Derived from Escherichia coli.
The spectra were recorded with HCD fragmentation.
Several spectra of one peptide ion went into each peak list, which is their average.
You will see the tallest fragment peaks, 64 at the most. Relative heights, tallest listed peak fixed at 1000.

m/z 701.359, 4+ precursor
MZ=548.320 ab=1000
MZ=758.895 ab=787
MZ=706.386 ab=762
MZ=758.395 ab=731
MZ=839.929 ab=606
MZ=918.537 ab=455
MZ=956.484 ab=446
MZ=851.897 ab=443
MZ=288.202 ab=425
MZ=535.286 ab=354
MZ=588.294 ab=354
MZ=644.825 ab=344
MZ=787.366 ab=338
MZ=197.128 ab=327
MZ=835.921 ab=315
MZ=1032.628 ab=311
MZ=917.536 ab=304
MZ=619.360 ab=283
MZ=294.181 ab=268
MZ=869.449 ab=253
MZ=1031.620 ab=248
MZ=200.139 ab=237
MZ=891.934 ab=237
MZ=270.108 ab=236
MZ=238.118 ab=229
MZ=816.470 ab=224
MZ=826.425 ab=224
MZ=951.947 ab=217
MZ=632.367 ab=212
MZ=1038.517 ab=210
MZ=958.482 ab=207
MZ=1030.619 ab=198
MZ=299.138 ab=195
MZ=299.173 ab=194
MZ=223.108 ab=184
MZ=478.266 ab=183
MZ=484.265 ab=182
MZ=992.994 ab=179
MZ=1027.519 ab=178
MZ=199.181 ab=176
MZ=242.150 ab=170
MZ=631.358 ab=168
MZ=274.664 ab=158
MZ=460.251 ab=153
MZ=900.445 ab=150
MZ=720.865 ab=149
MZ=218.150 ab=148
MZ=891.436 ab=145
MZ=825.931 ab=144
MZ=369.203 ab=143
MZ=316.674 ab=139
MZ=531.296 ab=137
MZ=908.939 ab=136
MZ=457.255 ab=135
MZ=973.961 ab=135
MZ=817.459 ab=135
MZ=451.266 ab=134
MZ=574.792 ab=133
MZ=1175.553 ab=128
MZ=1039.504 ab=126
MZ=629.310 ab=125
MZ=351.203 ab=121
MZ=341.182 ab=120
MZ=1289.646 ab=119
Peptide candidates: {"RGGLWFGTYHLLNYPASYSAPIYR": "near certain"}
Modified residues: none
Elemental formula: C134H188N34O33
Matched intensity: 40%
Bonds covered: 12 of 23
From protein: Uncharacterized protein YaiW (yaiW, P77562)
Fragment ions:
| m/z | ion |
|---|---|
| 548.320 | y4 |
| 758.895 | b13^2+i |
| 706.386 | y6 |
| 758.395 | b13^2 |
| 839.929 | b14^2 |
| 956.484 | y8 |
| 588.294 | b10^2 |
| 644.825 | b11^2 |
| 619.360 | y5 |
| 869.449 | y7 |
| 1038.517 | b9 |
| 958.482 | b17-H2O^2 |
| 1027.519 | y9 |
| 274.664 | y4^2 |
| 531.296 | y4-NH3 |
| 451.266 | y3 |
| 1039.504 | b9+i |